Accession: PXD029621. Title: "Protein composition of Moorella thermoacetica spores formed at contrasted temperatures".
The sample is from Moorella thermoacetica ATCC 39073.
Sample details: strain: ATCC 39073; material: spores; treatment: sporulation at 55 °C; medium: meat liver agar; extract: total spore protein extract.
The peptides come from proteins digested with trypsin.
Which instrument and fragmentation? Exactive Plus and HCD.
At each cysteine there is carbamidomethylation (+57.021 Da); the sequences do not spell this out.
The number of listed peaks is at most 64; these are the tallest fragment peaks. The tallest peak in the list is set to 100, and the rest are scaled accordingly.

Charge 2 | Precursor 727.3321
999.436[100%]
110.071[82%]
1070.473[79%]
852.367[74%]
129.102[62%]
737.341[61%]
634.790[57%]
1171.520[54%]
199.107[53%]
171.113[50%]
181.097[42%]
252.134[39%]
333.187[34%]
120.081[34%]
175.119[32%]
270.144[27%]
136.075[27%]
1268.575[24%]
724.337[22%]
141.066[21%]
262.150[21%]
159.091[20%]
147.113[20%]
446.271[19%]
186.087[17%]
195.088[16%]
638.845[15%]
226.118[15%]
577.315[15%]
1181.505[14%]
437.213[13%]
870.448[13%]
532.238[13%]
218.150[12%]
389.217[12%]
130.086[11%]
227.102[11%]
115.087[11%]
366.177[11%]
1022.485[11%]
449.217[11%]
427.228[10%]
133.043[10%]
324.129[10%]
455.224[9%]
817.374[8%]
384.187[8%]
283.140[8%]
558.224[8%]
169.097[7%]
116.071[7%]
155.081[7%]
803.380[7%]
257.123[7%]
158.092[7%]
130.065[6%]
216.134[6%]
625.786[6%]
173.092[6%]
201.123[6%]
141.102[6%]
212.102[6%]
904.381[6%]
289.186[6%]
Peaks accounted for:
y1 +R 175.12
y2 +S 262.15
y3 +A 333.19
y4 +L 446.27
y5 +M 577.32
y6 +C 737.34
y7 +D 852.37
y8 +F 999.44
y9 +A 1070.47
y10 +T 1171.52
y11 +P 1268.58
y11++ 634.79
b3 +GGA 186.09
b4 +P 283.14
b5 +T 384.19
b6 +A 455.22
y11-H2O++ 625.79
b5-H2O 366.18
b6-H2O 437.21
a3 158.09
a6 427.23
int AP-CO 141.10
int TA-H2O 155.08
int AP 169.10
int PT-CO 171.11
int TA 173.09
int PT-H2O 181.10
int PT 199.11
int GAP 226.12
int APT-H2O 252.13
int APT 270.14
int PTAFD 532.24
F immonium 120.08
C(cam) immonium 133.04
Putative peptide: GGAPTAFDCMLASR
ID confidence: 0.99
Theoretical neutral mass: 1452.6490 Da
Explained intensity: 67%
Cleavages seen: 11 of 13
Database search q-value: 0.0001
Neutral mass: 1452.650 Da
Order not fixed by the main ion series: G1-A3